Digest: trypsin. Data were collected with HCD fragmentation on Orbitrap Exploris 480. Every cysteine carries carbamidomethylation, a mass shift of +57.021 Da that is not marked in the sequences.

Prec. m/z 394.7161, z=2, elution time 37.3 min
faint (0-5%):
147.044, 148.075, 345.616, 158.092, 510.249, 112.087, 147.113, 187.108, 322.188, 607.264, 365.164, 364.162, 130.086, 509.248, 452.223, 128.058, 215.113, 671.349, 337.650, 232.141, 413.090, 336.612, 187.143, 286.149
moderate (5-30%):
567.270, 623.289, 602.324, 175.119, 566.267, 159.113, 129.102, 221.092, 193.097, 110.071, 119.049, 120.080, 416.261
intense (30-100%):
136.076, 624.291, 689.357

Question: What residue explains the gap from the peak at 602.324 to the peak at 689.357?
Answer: A residue mass of 87.032, that of serine (S), matches the observed gap of 87.033.

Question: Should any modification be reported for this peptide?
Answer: No, none to report.

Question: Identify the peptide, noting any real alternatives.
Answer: VSGELQR, fairly confident

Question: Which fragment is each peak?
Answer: y1 (175.12); y3 (416.26); y5 (602.32); y6 (689.36); b2 (187.11); y1-NH3 (158.09); y2-NH3 (286.15); y6-H2O (671.35); a2 (159.11); immonium R-NH3 (112.09)

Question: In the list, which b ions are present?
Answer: b2.